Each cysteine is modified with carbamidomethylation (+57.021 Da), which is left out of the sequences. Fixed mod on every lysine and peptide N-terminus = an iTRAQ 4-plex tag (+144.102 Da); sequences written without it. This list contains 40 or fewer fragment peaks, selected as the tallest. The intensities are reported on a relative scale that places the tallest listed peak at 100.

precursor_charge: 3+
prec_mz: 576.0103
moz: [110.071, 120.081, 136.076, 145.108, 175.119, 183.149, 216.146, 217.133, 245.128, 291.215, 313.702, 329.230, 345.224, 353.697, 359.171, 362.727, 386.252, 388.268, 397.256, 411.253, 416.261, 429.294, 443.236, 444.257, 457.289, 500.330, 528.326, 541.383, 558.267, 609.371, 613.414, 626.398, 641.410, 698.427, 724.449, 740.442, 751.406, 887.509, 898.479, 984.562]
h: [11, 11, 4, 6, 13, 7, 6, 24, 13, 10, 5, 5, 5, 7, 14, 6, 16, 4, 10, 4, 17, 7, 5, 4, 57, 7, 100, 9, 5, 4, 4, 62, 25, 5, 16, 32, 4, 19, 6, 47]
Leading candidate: ALGAALTPFNPLAGLR
Estimated confidence: almost certain
Competing matches: n/a
Modifications: only the fixed ones; Molecular formula: C77[13C]3H132N21[15N]O20; Calculated monoisotopic mass: 1725.0059 Da; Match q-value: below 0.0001; Protein: 1-acylglycerol-3-phosphate O-acyltransferase ABHD5 (Abhd5, Q9DBL9); Protein positions: 202-217; Measured neutral mass: 1725.009 Da; Order not fixed by the main ion series: P11-L12, G14-L15
Labelled peaks: 120.081 immonium F, 145.108 tag ion, 175.119 y1, 216.146 b1, 217.133 internal PF-CO, 245.128 internal PF, 313.702 y6²⁺, 329.230 b2, 345.224 y3, 359.171 internal PFN, 386.252 b3, 416.261 y4, 429.294 a4, 444.257 y8²⁺, 457.289 b4, 500.330 a5, 528.326 b5, 609.371 y6-NH3, 613.414 a6, 626.398 y6, 641.410 b6, 724.449 b7-H2O, 740.442 y7, 887.509 y8, 984.562 y9

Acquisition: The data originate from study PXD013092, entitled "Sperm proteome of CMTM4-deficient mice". Organism(s): Mus musculus. Protease used: trypsin. Instrument of acquisition: Q Exactive.